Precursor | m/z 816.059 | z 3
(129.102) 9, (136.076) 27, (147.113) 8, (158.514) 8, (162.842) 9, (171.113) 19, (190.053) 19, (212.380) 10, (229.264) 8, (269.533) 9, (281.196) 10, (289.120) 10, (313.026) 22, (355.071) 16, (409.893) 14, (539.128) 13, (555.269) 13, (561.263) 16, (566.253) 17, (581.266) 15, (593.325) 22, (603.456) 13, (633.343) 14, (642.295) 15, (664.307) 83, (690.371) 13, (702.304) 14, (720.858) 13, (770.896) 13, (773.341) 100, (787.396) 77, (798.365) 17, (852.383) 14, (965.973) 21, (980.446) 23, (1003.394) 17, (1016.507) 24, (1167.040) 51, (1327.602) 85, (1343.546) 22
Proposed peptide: IGEDTYDIVIPVKDDPDEGEAR
Match probability: 90%
Elemental formula: C105H164N26O41
Calculated monoisotopic mass: 2445.1547 Da
Explained intensity: 53%
Source protein: Transcriptional regulator Kaiso (ZBTB33, Q86T24)
Location: 437-458
Organism: Homo sapiens
Fragment assignments: y5 at 561.263; y7 +PD at 773.341; y9 +DD at 1003.394; y10++ +K at 566.253; y12 +PV at 1327.602; y12++ at 664.307; y13++ +I at 720.858; y17++ at 965.973; y18++ +T at 1016.507; y21++ +GED at 1167.040; b2 +IG at 171.113; b14-H2O++ at 770.896; imm Y at 136.076

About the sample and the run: Derived from Homo sapiens. The fragmentation method was HCD.